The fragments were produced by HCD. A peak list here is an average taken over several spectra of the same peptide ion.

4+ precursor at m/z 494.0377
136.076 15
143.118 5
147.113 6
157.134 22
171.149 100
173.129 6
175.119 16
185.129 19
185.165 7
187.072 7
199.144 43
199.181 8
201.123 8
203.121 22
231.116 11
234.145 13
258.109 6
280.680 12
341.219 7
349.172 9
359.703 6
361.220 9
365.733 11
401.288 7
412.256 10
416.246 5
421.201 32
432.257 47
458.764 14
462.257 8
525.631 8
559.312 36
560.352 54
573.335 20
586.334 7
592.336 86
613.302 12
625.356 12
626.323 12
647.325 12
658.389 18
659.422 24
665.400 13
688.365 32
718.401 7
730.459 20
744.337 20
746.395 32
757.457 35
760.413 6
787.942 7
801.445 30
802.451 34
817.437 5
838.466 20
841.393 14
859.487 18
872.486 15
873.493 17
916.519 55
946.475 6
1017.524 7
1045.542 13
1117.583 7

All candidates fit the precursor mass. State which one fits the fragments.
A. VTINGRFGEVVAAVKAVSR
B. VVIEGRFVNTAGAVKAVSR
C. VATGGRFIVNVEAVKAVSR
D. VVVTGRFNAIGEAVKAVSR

VVVTGRFNAIGEAVKAVSR, candidate D. Matched b and y ion counts: 10 for A, 12 for B, 12 for C and 18 for D.

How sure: almost certain
Peak labels:
157.134 → internal AI-CO
171.149 → a2
173.129 → internal VT-CO
175.119 → y1
185.129 → internal AI
187.072 → internal GE
199.144 → b2
201.123 → internal VT
258.109 → internal GEA
280.680 → y5^2
361.220 → y3
365.733 → y7^2
432.257 → y4
458.764 → y9^2
525.631 → y15^3
559.312 → y16^3
560.352 → y5
592.336 → y17^3
625.356 → y18^3
658.389 → precursor^3
659.422 → y6
730.459 → y7
787.942 → y15^2
838.466 → y16^2
873.493 → b8
916.519 → y9